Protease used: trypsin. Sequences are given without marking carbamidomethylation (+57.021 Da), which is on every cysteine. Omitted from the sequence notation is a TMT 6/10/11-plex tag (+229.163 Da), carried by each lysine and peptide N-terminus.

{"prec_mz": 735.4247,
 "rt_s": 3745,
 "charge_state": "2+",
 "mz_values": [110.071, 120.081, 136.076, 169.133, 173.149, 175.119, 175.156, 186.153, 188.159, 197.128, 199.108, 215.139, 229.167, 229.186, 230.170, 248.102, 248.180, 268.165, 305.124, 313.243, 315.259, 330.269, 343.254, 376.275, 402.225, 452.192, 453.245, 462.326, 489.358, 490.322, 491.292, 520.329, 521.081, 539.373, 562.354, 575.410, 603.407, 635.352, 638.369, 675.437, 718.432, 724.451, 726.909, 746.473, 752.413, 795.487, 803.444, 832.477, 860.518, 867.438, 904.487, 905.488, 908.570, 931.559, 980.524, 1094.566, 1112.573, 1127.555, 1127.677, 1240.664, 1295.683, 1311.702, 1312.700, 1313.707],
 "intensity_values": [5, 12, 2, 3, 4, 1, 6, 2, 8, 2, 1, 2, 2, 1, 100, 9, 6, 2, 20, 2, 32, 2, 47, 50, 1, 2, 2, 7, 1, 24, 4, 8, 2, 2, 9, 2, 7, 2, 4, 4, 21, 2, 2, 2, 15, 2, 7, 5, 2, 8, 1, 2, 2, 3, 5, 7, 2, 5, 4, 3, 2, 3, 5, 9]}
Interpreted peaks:
immonium F 120.081
tag ion 230.170
a1 315.259
b1 343.254
y1 376.275
a2 462.326
b2 490.322
a3 575.410
b3 603.407
y3 638.369
b4 718.432
prec-NH3^2 726.909
y4 752.413
b5 832.477
y5 867.438
y6 980.524
b7 1094.566
Best candidate: LFIDNFDK (confidence 0.99)
PTMs: only the fixed ones | Molecular formula: C64[13C]8H110N12[15N]2O18 | Bond coverage: 6 of 7 | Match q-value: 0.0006 | Neutral mass: 1468.835 Da | Residues whose order the peaks leave open: F6-D7
Likely co-fragmented peptide: LPVANALWK, charge 2, m/z 735.47; its peaks: b3 539.373, y2 562.354, y3 675.437, b5 724.451, y4 746.473, b6 795.487, y5 860.518, b7 908.570, y6 931.559, y8 1127.677